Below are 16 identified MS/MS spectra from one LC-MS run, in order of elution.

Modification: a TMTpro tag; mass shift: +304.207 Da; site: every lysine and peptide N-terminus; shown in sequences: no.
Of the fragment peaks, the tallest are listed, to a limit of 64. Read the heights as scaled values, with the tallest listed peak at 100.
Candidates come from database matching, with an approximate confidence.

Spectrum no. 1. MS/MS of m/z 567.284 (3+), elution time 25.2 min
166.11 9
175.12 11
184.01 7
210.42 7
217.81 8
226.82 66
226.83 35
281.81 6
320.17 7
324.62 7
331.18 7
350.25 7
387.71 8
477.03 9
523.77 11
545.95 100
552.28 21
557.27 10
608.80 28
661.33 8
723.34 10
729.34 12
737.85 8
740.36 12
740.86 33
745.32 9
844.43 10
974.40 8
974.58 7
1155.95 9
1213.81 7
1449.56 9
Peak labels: p-CH4SO³⁺ = 545.95, y10²⁺ = 523.77, y1 = 175.12, y8-NH3 = 844.43, y5-NH3 = 557.27, y2²⁺ = 166.11, y7²⁺ = 387.71, y6 = 661.33, y6²⁺ = 331.18
Leading candidate: DSM[Oxidation]GQSLSGGERR - 90%
Explained intensity: 34%
Cleavages seen: 5 of 12
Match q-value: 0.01
Residues whose order the peaks leave open: D1-M3, G4-S6, S8-E11

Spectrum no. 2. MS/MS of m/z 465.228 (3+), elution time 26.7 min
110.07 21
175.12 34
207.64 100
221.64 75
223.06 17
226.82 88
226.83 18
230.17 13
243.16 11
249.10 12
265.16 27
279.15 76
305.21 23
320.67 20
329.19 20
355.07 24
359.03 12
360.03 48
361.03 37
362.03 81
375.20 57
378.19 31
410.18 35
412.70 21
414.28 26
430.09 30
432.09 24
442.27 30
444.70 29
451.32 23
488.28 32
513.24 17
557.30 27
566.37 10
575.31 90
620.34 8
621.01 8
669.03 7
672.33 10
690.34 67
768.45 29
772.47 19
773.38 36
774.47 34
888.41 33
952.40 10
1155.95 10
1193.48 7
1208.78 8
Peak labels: y5 = 575.31, b2²⁺ = 279.15, b1²⁺ = 221.64, y6 = 690.34, y3 = 375.20, y7-CH4SO = 773.38, b4²⁺ = 410.18, y1 = 175.12, y8-CH4SO = 888.41, y4 = 488.28, b1 = 442.27, b5-H2O²⁺ = 444.70, b2 = 557.30, a1 = 414.28, whole tag = 305.21, Imm-H = 110.07, y8 = 952.40, y6-H2O = 672.33
Leading candidate: HDM[Oxidation]DSLAER - 99%
Explained intensity: 47%
Cleavages seen: 7 of 8
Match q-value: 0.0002
Residues whose order the peaks leave open: A7-E8

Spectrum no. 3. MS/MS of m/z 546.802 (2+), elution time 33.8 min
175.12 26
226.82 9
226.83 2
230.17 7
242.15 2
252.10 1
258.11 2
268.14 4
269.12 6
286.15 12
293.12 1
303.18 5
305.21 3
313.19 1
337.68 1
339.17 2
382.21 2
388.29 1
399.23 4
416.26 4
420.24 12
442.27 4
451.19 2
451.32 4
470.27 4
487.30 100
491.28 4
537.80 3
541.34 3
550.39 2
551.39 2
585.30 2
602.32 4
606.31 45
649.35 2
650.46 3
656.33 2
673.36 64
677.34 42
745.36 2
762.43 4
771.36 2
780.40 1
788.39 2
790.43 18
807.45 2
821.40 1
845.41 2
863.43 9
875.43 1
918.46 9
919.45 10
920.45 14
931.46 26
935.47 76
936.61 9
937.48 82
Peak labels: y4 = 487.30, y6 = 673.36, b3 = 606.31, b4 = 677.34, y1 = 175.12, b5 = 790.43, y2-NH3 = 286.15, b1 = 420.24, y2 = 303.18, a5 = 762.43, y3 = 416.26, y3-NH3 = 399.23, y4-NH3 = 470.27, b2 = 491.28, y5 = 602.32, whole tag = 305.21, p-H2O²⁺ = 537.80, a4 = 649.35, LQ internal = 242.15, y6-NH3 = 656.33, y5-NH3 = 585.30, ADA internal = 258.11, ALQ internal = 313.19
Leading candidate: DADALQR - 99%
Explained intensity: 55%
Cleavages seen: 6 of 6
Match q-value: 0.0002
Residues whose order the peaks leave open: none

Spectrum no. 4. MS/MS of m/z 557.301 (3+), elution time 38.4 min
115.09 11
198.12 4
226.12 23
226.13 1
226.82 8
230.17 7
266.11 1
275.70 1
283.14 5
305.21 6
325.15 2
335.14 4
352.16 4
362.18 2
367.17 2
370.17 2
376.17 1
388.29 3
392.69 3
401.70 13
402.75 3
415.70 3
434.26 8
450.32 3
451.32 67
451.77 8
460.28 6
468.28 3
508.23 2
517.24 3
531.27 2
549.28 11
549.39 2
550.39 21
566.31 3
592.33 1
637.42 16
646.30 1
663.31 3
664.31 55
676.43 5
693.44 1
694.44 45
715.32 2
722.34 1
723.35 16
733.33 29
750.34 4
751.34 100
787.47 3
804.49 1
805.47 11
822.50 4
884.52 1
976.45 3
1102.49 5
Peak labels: b4 = 751.34, y1 = 451.32, b3 = 664.31, y4 = 694.44, b4-H2O = 733.33, PQ internal = 226.12, y2 = 550.39, a4 = 723.35, y3 = 637.42, b2 = 549.28, y5-NH3 = 805.47, b1 = 434.26, y6-NH3²⁺ = 451.77, whole tag = 305.21, y6²⁺ = 460.28, y4-H2O = 676.43, b8-H2O = 1102.49, PQG internal = 283.14, y5 = 822.50, PQ-CO internal = 198.12, y5-H2O²⁺ = 402.75, b6 = 976.45, SPQG internal = 370.17, b2-H2O = 531.27, y5-H2O = 804.49, y2²⁺ = 275.70, b3-H2O = 646.30
Leading candidate: EDDSPQGSVK - 99%
Explained intensity: 83%
Cleavages seen: 9 of 9
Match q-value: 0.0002
Residues whose order the peaks leave open: none

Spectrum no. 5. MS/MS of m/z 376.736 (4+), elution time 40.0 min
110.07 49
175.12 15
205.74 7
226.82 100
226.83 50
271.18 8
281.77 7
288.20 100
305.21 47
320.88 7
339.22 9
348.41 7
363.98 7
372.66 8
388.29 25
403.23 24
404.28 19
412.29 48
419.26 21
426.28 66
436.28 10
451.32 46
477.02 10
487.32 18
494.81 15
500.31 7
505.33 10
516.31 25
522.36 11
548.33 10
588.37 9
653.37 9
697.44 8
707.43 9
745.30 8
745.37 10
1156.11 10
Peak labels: y2 = 288.20, b2²⁺ = 426.28, Imm-H = 110.07, whole tag = 305.21, y4 = 516.31, y3 = 403.23, b1 = 419.26, b3²⁺ = 494.81, y1 = 175.12, y5 = 653.37, y2-NH3 = 271.18
Leading candidate: NKHIDLR - 99%
Explained intensity: 45%
Cleavages seen: 6 of 6
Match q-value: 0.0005
Residues whose order the peaks leave open: none

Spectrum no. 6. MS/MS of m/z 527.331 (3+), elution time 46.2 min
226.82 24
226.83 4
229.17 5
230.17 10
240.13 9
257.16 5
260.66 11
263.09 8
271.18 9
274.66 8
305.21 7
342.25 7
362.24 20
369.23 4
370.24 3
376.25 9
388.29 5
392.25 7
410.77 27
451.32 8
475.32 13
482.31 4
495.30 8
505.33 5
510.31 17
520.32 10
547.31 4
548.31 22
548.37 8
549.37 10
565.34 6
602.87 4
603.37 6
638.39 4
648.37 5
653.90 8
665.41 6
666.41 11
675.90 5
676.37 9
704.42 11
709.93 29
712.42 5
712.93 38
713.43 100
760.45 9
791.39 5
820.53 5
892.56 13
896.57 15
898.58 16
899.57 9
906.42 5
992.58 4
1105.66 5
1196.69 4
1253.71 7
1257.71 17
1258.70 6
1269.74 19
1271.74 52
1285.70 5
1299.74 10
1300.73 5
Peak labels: y5²⁺ = 410.77, b2 = 475.32, b5 = 760.45, b1 = 376.25, b8²⁺ = 653.90, whole tag = 305.21, y2-NH3 = 257.16, y8 = 1105.66, y5 = 820.53, y7 = 992.58, y8³⁺ = 369.23, y9²⁺ = 602.87
Leading candidate: AVIGDKGGVR - 90%
Explained intensity: 13%
Cleavages seen: 5 of 9
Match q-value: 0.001
Residues whose order the peaks leave open: G4-D5, K6-G8, V9-R10

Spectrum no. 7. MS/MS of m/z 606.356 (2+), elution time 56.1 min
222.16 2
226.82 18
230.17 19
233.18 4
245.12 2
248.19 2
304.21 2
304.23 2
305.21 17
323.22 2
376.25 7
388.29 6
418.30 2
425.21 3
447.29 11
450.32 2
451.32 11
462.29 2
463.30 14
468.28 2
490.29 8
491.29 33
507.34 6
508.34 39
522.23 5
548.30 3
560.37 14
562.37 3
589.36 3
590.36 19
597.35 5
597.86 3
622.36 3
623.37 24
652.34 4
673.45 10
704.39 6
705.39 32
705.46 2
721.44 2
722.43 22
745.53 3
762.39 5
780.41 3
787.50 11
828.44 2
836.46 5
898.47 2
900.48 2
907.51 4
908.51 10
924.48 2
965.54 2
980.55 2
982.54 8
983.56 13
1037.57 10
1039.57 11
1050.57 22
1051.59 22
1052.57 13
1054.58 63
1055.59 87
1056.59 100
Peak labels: whole tag = 305.21, b3 = 560.37, b5 = 787.50, b2 = 447.29, b4 = 673.45, b1 = 376.25, p-H2O²⁺ = 597.35, y7 = 836.46, y4-NH3 = 522.23, y5 = 652.34, y3 = 425.21, y2-NH3 = 245.12
Leading candidate: AAILNYSR - 90%
Explained intensity: 12%
Cleavages seen: 5 of 7
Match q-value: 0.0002
Residues whose order the peaks leave open: Y6-R8

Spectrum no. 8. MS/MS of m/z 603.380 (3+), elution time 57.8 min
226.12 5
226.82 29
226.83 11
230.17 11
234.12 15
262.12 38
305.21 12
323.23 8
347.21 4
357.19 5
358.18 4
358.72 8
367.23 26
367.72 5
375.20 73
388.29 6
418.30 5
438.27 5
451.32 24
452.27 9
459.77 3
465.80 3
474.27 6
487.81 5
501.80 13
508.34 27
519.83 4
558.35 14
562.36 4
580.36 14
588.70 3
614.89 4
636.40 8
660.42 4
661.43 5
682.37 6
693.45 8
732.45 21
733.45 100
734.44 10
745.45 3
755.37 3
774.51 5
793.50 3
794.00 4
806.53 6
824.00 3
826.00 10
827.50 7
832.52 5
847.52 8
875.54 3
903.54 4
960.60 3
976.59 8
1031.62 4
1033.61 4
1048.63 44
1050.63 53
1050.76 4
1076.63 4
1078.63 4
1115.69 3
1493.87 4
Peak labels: y1 = 451.32, b8²⁺ = 558.35, y2 = 580.36, b7²⁺ = 501.80, whole tag = 305.21, b6²⁺ = 452.27, y3 = 693.45, y4 = 806.53, y2-H2O = 562.36, b9²⁺ = 614.89, b6 = 903.54, a6 = 875.54, b8 = 1115.69
Leading candidate: RGVANTVLIEK - 90%
Explained intensity: 16%
Cleavages seen: 5 of 10
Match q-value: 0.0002
Residues whose order the peaks leave open: R1-T6

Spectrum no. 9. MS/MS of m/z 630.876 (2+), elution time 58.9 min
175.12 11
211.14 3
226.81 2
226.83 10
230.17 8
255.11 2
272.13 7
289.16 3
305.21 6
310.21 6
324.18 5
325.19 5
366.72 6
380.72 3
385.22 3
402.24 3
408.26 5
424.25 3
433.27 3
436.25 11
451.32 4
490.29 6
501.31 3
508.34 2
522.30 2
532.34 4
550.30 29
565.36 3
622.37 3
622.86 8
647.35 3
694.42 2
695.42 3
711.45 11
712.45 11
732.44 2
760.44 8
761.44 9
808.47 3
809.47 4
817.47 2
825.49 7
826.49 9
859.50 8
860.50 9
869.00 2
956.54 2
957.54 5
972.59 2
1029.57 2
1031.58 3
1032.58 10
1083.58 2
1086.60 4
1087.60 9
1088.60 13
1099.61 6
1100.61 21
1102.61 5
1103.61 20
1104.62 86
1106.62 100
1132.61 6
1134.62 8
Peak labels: b2 = 550.30, y6 = 711.45, b1 = 436.25, y1 = 175.12, b4 = 760.44, b5 = 859.50, y2-NH3 = 272.13, y7 = 825.49, whole tag = 305.21, PIV internal = 310.21, NPI internal = 325.19, a1 = 408.26, NPIV internal = 424.25, y3 = 402.24, y7-NH3 = 808.47, y3-NH3 = 385.22, p-NH3²⁺ = 622.37, y4 = 501.31, b3 = 647.35, y2 = 289.16, y6-NH3 = 694.42, a4 = 732.44, a2 = 522.30, b6 = 972.59
Leading candidate: MNPIVINR - 99%
Explained intensity: 25%
Cleavages seen: 7 of 7
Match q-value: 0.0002
Residues whose order the peaks leave open: none

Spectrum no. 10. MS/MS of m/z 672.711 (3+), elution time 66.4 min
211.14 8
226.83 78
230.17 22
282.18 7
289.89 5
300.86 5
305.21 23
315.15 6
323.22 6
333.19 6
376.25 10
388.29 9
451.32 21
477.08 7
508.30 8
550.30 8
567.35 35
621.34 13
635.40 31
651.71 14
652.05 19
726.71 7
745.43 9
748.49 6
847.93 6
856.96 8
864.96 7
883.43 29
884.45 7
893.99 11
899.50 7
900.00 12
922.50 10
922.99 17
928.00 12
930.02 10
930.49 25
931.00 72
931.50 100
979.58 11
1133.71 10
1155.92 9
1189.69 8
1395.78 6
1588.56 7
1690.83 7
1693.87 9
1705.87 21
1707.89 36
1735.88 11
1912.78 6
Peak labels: y7²⁺ = 567.35, b5 = 883.43, whole tag = 305.21, b3 = 621.34, y7 = 1133.71, b2 = 550.30, b10²⁺ = 864.96, y9 = 1395.78
Leading candidate: NMAFDLGEKNIR - 90%
Explained intensity: 16%
Cleavages seen: 4 of 11
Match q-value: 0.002
Residues whose order the peaks leave open: N1-M2, F4-D5, L6-N10, I11-R12

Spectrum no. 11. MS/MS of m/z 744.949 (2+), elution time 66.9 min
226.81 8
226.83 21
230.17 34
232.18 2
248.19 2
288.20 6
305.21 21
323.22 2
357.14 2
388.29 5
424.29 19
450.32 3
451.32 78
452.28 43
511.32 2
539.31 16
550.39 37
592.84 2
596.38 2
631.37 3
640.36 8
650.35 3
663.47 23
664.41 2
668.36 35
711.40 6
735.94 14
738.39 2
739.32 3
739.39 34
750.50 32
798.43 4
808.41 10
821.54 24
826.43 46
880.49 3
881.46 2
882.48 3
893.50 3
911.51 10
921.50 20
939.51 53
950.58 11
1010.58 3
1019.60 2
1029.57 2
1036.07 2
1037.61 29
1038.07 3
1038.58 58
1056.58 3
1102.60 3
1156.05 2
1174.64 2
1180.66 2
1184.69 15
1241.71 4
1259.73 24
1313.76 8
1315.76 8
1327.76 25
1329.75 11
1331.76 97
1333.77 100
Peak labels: y1 = 451.32, b7 = 1038.58, b6 = 939.51, b5 = 826.43, b1 = 452.28, y2 = 550.39, b3 = 668.36, b4 = 739.39, y4 = 750.50, y7 = 1037.61, y5 = 821.54, y3 = 663.47, whole tag = 305.21, b6-H2O = 921.50, a1 = 424.29, b2 = 539.31, p-H2O²⁺ = 735.94, y6 = 950.58, b5-H2O = 808.41, a6 = 911.51, a3 = 640.36, a4 = 711.40, a5 = 798.43, a7 = 1010.58, b3-H2O = 650.35, y7-H2O = 1019.60, a2 = 511.32
Leading candidate: FSEASLVK - 99%
Explained intensity: 60%
Cleavages seen: 7 of 7
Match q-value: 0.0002
Residues whose order the peaks leave open: none

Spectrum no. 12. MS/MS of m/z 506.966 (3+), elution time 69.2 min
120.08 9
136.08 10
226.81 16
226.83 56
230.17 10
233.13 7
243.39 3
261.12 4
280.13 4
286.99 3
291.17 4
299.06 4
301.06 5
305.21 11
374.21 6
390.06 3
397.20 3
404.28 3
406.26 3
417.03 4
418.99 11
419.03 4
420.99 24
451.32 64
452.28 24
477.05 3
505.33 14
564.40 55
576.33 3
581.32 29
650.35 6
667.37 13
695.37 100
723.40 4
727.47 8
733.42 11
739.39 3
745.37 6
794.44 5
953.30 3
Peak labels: b3 = 695.37, y1 = 451.32, y2 = 564.40, b2 = 581.32, b1 = 452.28, a3 = 667.37, whole tag = 305.21, Imm-Y = 136.08, Imm-F = 120.08, y3 = 727.47, PY-CO internal = 233.13, PYL internal = 374.21, PY internal = 261.12
Leading candidate: FENPYLK - 98%
Explained intensity: 61%
Cleavages seen: 6 of 6
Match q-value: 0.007
Residues whose order the peaks leave open: none

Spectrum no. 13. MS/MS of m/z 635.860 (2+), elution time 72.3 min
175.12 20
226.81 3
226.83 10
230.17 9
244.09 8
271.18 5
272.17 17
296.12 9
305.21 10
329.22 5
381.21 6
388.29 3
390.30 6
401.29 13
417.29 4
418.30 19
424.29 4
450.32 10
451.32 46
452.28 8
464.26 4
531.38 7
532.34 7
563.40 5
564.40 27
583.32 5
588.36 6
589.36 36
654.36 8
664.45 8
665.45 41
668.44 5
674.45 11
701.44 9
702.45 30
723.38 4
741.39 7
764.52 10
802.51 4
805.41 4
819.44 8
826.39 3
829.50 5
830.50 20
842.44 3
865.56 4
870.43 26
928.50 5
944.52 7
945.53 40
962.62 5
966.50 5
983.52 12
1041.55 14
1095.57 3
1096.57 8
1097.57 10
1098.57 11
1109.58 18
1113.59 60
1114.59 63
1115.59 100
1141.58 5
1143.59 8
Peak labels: b5 = 870.43, y1 = 175.12, y3 = 401.29, b6 = 983.52, whole tag = 305.21, b3 = 654.36, b1 = 452.28, y7 = 819.44, b4 = 741.39, b2 = 583.32, y2-NH3 = 271.18, a1 = 424.29, b4-H2O = 723.38, a5 = 842.44
Leading candidate: FMASEIIR - 90%
Explained intensity: 15%
Cleavages seen: 7 of 7
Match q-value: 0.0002
Residues whose order the peaks leave open: none
Likely interfering peptide: INGLQDPTVTLK [z=3] - y1 = 451.32, b2 = 532.34, y2 = 564.40, b3 = 589.36, y3 = 665.45, b4 = 702.45, y4 = 764.52, b5 = 830.50, y5 = 865.56, b6 = 945.53, y6 = 962.62

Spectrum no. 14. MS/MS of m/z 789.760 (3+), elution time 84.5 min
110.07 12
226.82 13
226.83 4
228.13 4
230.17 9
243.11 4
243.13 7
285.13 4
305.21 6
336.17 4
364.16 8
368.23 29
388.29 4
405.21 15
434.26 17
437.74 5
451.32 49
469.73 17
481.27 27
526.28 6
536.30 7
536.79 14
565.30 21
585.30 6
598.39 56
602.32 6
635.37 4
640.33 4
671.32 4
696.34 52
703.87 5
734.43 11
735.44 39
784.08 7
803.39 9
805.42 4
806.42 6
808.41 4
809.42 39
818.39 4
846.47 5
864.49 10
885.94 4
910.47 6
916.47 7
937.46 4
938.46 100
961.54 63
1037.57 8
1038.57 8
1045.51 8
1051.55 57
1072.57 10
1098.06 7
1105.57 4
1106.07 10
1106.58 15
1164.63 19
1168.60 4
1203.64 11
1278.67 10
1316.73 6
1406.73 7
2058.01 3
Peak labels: b5 = 938.46, y5 = 961.54, b6 = 1051.55, y2 = 598.39, b3 = 696.34, y1 = 451.32, b4 = 809.42, y3 = 735.44, y3²⁺ = 368.23, y5²⁺ = 481.27, b2 = 565.30, b7 = 1164.63, b1 = 434.26, y6-NH3²⁺ = 536.79, Imm-H = 110.07, y7 = 1203.64, y6-NH3 = 1072.57, b8 = 1278.67, y4 = 864.49, PEH internal = 364.16, LE internal = 243.13, y6-H2O²⁺ = 536.30, p-NH3³⁺ = 784.08, b9 = 1406.73, y7²⁺ = 602.32, whole tag = 305.21, y8 = 1316.73, a5 = 910.47, y4-H2O = 846.47, NQ internal = 243.11, IN internal = 228.13, HF internal = 285.13
Leading candidate: EMMLELINQPEHFK - 99%
Explained intensity: 76%
Cleavages seen: 13 of 13
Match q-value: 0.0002
Residues whose order the peaks leave open: none

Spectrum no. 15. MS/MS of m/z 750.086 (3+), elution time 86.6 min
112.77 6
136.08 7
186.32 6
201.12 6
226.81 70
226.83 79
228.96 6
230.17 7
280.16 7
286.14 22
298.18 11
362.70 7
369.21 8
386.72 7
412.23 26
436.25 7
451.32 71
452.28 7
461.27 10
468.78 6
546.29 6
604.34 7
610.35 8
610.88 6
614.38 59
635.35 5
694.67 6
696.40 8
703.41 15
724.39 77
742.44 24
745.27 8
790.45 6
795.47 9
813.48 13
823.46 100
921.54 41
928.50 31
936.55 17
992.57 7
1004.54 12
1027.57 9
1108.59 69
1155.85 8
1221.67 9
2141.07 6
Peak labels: b5 = 823.46, b4 = 724.39, y1 = 451.32, b8 = 1108.59, y2 = 614.38, y5 = 928.50, y3 = 742.44, IGD internal = 286.14, b6 = 936.55, y4 = 813.48, b9 = 1221.67, y4-H2O = 795.47, y6 = 1027.57, b3 = 610.35, a4 = 696.40, b1 = 452.28, Imm-Y = 136.08
Leading candidate: FTGNVIGDIVDAQYK - 99%
Explained intensity: 57%
Cleavages seen: 12 of 14
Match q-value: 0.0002
Residues whose order the peaks leave open: T2-G3, G7-D8

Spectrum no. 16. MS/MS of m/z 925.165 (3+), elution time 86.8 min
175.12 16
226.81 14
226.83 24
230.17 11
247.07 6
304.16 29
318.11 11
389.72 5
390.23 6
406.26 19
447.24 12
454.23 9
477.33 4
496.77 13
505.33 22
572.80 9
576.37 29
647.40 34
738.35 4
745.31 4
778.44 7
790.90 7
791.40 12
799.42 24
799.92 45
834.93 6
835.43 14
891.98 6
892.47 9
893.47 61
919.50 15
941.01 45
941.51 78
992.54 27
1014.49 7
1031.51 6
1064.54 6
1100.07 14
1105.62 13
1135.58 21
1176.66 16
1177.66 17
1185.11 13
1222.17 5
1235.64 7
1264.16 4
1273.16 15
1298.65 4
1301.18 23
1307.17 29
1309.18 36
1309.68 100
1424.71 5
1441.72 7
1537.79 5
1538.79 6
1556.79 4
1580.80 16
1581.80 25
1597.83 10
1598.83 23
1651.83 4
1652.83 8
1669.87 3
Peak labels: y18²⁺ 13C = 941.51, b6 = 893.47, y15²⁺ 13C = 799.92, y18²⁺ = 941.01, b4 = 647.40, y2 = 304.16, b3 = 576.37, b7 = 992.54, y15-NH3 13C = 1581.80, y15²⁺ = 799.42, b2 = 505.33, b1 = 406.26, b9 13C = 1177.66, y1 = 175.12, b9 = 1176.66, y15-NH3 = 1580.80, b8 = 1105.62, y15-NH3²⁺ 13C = 791.40, AMD internal = 318.11, y15 = 1597.83, y10²⁺ = 572.80, PGIGE internal = 454.23, y16-NH3 13C = 1652.83, y9-NH3 = 1014.49, b5 = 778.44, y15-NH3²⁺ = 790.90, y16²⁺ = 834.93, y9 = 1031.51, y16-NH3 = 1651.83, a2 = 477.33
Leading candidate: TVAAMDVLAPGIGEIIGGSQREER - 99%
Explained intensity: 56%
Cleavages seen: 13 of 23
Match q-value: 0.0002
Residues whose order the peaks leave open: P10-E14, I16-E22

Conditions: Digest: trypsin. The experiment used Orbitrap Fusion Lumos as its mass spectrometer.